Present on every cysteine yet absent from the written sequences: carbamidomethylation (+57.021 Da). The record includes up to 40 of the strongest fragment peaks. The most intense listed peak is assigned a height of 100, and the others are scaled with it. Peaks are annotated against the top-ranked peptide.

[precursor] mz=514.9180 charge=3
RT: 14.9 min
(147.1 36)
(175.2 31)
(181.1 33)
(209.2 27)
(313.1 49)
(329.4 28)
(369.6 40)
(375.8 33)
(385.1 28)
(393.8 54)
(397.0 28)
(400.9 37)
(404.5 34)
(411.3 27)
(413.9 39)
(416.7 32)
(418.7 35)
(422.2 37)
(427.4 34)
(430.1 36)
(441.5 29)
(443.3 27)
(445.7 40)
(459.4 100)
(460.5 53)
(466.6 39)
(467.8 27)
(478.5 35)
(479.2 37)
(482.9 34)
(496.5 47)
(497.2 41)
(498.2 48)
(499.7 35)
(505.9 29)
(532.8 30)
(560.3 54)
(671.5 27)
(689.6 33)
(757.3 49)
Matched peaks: 147.1 -> y1+, 175.2 -> a2+, 385.1 -> y7-NH3++ or y7-H2O++, 393.8 -> y7++, 411.3 -> b4+, 422.2 -> y8++, 459.4 -> y4+, 498.2 -> b5+, 560.3 -> y5+, 757.3 -> b8+
Candidate peptides:
- TTHASSDGPETPSKK 99%
Theoretical neutral mass: 1541.7322 Da | Matched intensity: 31% | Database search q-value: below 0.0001 | Organism: Mus musculus | Measured neutral mass: 1541.732 Da | Stretches of unproven order: T1-A4, S6-D7, P9-E10, P12-K14

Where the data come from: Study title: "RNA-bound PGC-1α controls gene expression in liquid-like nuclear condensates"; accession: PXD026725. Material from Mus musculus was analysed. Cleavage enzyme: trypsin. Fragment masses are of low resolution, good to about 0.5 m/z.